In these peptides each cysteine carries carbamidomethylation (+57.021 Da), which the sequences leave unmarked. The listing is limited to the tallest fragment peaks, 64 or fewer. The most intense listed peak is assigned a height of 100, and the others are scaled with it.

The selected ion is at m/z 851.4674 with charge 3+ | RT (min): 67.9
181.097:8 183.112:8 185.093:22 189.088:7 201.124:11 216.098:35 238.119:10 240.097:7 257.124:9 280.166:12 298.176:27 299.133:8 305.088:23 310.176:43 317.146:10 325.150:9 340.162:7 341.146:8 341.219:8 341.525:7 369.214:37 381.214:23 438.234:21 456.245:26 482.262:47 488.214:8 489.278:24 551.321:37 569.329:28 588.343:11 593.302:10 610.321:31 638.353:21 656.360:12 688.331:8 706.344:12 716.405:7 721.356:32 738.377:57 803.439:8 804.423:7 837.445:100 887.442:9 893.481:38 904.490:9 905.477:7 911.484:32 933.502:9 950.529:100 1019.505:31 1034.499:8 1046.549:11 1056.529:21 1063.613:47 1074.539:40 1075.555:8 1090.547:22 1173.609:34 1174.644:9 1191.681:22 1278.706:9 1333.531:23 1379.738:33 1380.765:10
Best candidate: PSLASISGPTYVTSQLLVQQTAYK
Reliability: fairly confident, 90%
Modified residues: none; Share of listed intensity explained: 76%; Backbone bonds with an ion: 19 of 23; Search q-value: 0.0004
Peak identities: 183.112 [int. SL-H2O] | 185.093 [b2] | 189.088 [int. TS] | 201.124 [int. SL] | 216.098 [int. SQ] | 257.124 [int. QQ] | 280.166 [b3-H2O] | 298.176 [b3] | 299.133 [int. TSQ-H2O] | 310.176 [y2] | 317.146 [int. TSQ] | 341.219 [a4] | 369.214 [b4] | 381.214 [y3] | 438.234 [b5-H2O] | 456.245 [b5] | 482.262 [y4] | 551.321 [b6-H2O] | 569.329 [b6] | 610.321 [y5] | 638.353 [b7-H2O] | 656.360 [b7] | 721.356 [y6-NH3] | 738.377 [y6] | 837.445 [y7] | 893.481 [b10-H2O] | 911.484 [b10] | 933.502 [y8-NH3] | 950.529 [y8] | 1046.549 [a11] | 1056.529 [b11-H2O] | 1063.613 [y9] | 1074.539 [b11] | 1173.609 [b12] | 1174.644 [y10-NH3] | 1191.681 [y10] | 1278.706 [y11]

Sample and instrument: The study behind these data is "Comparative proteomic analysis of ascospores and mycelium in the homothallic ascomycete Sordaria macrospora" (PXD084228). Material from Sordaria macrospora was analysed. The sample: genotype: wild type; medium: SWG medium. Cleaved with trypsin. Measured on Q Exactive HF (HCD).